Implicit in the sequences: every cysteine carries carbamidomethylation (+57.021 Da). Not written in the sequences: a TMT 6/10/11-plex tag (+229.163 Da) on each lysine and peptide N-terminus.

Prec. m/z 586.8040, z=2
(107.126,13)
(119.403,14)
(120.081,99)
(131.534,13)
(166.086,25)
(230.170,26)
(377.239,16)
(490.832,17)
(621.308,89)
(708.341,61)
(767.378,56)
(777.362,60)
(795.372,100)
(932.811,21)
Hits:
1) FEDSSVLF [confident, 99%]
Chemical formula: C52[13C]4H82N9[15N]O17 | Monoisotopic mass: 1171.5964 Da | Intensity explained: 87% | Taxon: Danio rerio | Neutral mass: 1171.593 Da | Specificity: one end was not made by the enzyme
Assignments:
imm. F: 120.08
y1: 166.09
cleaved tag: 230.17
b1: 377.24
b3: 621.31
b4: 708.34
a5: 767.38
b5-18: 777.36
b5: 795.37

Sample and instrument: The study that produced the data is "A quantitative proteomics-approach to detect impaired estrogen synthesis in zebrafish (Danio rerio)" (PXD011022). Source organism: Danio rerio. Sample details: material: liver; time: 21 days exposure. Cleaved with trypsin. Mass spectrometer used: Q Exactive.